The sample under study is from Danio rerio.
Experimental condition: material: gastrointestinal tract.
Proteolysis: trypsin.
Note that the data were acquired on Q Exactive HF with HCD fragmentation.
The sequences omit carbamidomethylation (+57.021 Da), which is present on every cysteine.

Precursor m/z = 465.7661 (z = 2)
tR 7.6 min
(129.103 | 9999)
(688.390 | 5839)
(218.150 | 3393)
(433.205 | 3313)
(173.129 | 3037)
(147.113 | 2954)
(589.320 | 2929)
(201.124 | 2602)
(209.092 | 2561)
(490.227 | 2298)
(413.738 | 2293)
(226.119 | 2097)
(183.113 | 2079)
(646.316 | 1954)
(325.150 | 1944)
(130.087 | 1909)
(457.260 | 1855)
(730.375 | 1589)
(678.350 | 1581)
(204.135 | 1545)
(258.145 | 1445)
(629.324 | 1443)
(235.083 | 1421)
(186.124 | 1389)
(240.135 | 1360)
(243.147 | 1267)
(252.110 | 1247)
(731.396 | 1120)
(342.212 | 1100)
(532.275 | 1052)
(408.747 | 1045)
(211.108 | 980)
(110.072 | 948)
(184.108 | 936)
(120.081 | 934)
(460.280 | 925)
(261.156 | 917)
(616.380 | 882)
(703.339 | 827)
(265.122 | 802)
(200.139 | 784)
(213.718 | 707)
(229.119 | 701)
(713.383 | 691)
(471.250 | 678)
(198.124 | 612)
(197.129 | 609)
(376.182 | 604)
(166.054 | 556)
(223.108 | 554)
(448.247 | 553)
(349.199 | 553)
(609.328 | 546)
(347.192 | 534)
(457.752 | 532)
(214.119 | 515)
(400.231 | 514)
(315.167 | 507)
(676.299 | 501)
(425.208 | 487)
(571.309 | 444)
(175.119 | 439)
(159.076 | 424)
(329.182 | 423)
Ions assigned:
* 147.113 = y1 +K
* 218.150 = y2 +A
* 347.192 = y3 +E
* 460.280 = y4 +L
* 589.320 = y5 +E
* 688.390 = y6 +V
* 408.747 = y7^2 +K
* 243.147 = b2 +NK
* 342.212 = b3 +V
* 471.250 = b4 +E
* 713.383 = b6 +LE
* 129.103 = y1-H2O
* 130.087 = y1-NH3
* 200.139 = y2-H2O
* 201.124 = y2-NH3
* 329.182 = y3-H2O
* 571.309 = y5-H2O
* 400.231 = y7-NH3^2
* 226.119 = b2-NH3
* 457.260 = p-NH3^2
Call: NKVELEAK
Estimated confidence: secure, 99%
Modified residues: none
Theoretical neutral mass: 929.5182 Da
Precursor error: -0.6 ppm
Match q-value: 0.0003
Precursor neutral mass: 929.518 Da
Termini: one end was not made by the enzyme
Order not fixed by the main ion series: none